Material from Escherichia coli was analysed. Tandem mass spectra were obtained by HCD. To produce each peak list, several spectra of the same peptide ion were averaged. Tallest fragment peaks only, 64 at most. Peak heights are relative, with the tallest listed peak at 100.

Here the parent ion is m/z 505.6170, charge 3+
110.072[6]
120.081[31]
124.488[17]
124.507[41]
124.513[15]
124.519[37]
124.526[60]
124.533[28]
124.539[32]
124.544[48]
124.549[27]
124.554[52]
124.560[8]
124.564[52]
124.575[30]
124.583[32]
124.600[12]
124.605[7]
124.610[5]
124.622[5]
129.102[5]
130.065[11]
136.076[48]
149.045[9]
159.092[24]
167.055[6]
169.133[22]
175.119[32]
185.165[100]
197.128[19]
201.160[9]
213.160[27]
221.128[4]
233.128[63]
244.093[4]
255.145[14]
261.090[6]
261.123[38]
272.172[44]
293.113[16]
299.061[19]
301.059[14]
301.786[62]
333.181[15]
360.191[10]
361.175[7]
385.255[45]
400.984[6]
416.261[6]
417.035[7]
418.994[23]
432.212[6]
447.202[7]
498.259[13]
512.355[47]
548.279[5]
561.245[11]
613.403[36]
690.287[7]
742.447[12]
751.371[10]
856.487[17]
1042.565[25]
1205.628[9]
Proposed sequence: VIPYWNETI(+14.02)LPR
Estimated confidence: almost certain, 99%
Mods: methylation on I9; Elemental formula: C73H111N17O18; Intensity explained: 34%; Protein: 2,3-bisphosphoglycerate-dependent phosphoglycerate mutase (gpmA, P62707); Residues: 161-172; Taxon: Escherichia coli
Fragment annotation:
| m/z | ion |
|---|---|
| 175.119 | y1 +R |
| 272.172 | y2 +P |
| 385.255 | y3 +L |
| 512.355 | y4 +I(+14.02) |
| 613.403 | y5 +T |
| 742.447 | y6 +E |
| 856.487 | y7 +N |
| 1042.565 | y8 +W |
| 1205.628 | y9 +Y |
| 213.160 | b2 +VI |
| 255.145 | y2-NH3 |
| 185.165 | a2 |
| 447.202 | internal PYW |
| 561.245 | internal PYWN |
| 690.287 | internal PYWNE |
| 136.076 | imm. Y |
| 159.092 | imm. W |